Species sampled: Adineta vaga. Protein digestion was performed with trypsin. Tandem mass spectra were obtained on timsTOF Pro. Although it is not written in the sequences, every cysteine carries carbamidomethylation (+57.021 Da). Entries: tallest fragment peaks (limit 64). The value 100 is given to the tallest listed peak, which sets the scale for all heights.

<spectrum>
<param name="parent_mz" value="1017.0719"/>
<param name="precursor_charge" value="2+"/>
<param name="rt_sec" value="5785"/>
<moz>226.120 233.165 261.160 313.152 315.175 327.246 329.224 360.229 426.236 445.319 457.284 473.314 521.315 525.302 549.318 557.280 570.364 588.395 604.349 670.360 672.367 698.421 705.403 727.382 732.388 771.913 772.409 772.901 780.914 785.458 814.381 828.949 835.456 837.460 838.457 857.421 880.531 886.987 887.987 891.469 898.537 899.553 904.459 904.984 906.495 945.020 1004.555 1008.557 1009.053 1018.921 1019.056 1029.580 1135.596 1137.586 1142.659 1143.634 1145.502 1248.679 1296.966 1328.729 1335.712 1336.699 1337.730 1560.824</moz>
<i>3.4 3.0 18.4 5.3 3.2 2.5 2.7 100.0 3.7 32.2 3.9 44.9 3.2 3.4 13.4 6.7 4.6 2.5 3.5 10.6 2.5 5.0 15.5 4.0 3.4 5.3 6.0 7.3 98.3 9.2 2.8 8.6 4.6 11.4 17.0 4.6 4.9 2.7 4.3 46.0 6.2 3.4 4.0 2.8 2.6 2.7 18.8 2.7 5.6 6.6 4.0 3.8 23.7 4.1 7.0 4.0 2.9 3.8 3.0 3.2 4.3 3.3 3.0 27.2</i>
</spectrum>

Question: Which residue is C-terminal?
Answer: R (arginine).

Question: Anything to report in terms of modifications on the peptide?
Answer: No, nothing to report.

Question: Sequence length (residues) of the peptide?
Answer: Number of residues: 18.

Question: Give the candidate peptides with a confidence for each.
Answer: IFVIPQSIMLGEGVNLFR
Confidence in the match: confident, 99%

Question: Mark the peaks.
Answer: 549.318 -> y4, 705.403 -> y6, 891.469 -> y8, 1004.555 -> y9, 1135.596 -> y10, 1248.679 -> y11, 1335.712 -> y12, 732.388 -> y13(2+), 1560.824 -> y14, 780.914 -> y14(2+), 837.460 -> y15(2+), 886.987 -> y16(2+), 261.160 -> b2, 360.229 -> b3, 473.314 -> b4, 570.364 -> b5, 698.421 -> b6, 785.458 -> b7, 898.537 -> b8, 1029.580 -> b9, 1142.659 -> b10, 1328.729 -> b12, 771.913 -> y14-H2O(2+), 772.409 -> y14-NH3(2+), 828.949 -> y15-NH3(2+), 880.531 -> b8-H2O, 233.165 -> a2, 445.319 -> a4, 1008.557 -> p-NH3(2+), 226.120 -> internal PQ, 313.152 -> internal PQS, 426.236 -> internal IPQS, 457.284 -> internal FVIP, 557.280 -> internal PQSIM, 670.360 -> internal PQSIML, 1009.053 -> p-NH3(2+)+i

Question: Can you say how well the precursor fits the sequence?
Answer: We calculate m/z 1017.0663, so the error is +5.6 ppm.

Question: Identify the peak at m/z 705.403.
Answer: The annotation at m/z 705.403 is y6, which stands for the last 6 residues (GVNLFR), charge 1+.

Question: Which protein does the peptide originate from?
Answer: hexokinase (IZO911_LOCUS29565, A0A814XL72, Adineta steineri), residues 353 to 370 (other genes whose proteins hold it: 5).

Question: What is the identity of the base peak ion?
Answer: The ion observed at m/z 360.229 is b3. It represents the first 3 residues (IFV), charge 1+.